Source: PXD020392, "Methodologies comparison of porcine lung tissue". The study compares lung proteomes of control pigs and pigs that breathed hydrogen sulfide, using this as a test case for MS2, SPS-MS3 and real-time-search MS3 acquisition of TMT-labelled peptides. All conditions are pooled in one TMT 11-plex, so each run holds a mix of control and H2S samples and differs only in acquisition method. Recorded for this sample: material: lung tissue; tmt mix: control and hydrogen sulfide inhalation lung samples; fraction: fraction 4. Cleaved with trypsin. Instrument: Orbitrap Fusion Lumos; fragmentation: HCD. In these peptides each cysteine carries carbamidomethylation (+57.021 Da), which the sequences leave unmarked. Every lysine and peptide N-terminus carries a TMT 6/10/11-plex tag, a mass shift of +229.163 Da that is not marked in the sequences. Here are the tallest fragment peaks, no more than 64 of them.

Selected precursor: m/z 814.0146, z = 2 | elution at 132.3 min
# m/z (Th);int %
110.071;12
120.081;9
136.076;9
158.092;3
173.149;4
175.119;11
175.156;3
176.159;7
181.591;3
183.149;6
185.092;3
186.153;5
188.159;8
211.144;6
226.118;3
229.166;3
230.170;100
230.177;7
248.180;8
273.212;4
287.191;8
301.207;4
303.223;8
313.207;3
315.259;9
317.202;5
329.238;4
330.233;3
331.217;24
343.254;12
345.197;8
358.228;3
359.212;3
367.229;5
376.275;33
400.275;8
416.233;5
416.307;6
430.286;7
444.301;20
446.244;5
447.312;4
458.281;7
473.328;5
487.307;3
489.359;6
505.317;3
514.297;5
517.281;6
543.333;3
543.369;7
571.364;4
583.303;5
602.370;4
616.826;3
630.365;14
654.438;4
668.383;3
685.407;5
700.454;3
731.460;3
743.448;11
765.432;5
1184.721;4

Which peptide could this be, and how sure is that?
#1 TLPLLENQIK	99%

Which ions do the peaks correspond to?
| m/z | ion |
|---|---|
| 376.275 | y1 |
| 489.359 | y2 |
| 731.460 | y4 |
| 331.217 | b1 |
| 444.301 | b2 |
| 654.438 | b4 |
| 303.223 | a1 |
| 416.307 | a2 |
| 230.170 | whole tag |

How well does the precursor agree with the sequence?
Referenced to the computed m/z of 814.0134, the error is +1.5 ppm.

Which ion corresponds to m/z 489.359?
For m/z 489.359, the assignment is y2: the last 2 residues (IK), charge 1+.